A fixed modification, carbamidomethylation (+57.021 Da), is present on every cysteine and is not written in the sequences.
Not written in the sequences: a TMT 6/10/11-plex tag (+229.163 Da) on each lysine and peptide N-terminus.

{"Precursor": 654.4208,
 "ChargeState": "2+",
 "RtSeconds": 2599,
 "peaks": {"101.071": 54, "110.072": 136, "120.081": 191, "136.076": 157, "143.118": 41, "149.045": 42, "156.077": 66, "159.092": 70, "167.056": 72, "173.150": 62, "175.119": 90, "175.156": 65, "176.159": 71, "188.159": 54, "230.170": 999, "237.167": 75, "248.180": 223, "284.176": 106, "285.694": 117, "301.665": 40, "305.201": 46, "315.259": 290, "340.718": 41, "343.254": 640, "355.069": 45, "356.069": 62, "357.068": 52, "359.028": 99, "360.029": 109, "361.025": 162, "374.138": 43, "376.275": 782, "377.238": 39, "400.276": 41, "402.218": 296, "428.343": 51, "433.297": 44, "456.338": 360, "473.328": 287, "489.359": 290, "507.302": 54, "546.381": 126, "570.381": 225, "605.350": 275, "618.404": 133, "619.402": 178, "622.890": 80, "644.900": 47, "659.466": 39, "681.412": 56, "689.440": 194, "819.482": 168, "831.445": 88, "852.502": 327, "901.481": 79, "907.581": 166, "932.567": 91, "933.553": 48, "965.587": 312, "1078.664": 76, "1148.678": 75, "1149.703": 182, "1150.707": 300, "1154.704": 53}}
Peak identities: 376.275 is y1 +K, 489.359 is y2 +L, 618.404 is y3 +E, 689.440 is y4 +A, 852.502 is y5 +Y, 965.587 is y6 +I, 343.254 is b1 +I, 456.338 is b2 +I, 619.402 is b3 +Y, 819.482 is b5 +AE, 932.567 is b6 +L, 315.259 is a1, 428.343 is a2, 136.076 is Y immonium, 230.170 is whole tag
Peptide call: IIYAELK [secure]
PTMs: only the fixed ones
Chemical formula: C57[13C]8H108N10[15N]2O15
Calculated mass: 1306.8266 Da
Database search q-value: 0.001
Termini: one end was not made by the enzyme

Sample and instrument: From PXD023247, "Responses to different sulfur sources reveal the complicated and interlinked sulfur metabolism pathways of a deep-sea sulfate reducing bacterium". The sample analysed here came from Oceanidesulfovibrio marinus. The sample: run type: fraction series; strain: CS1; material: cells. Cleavage enzyme: trypsin. Instrument = Q Exactive Plus; fragmentation = HCD.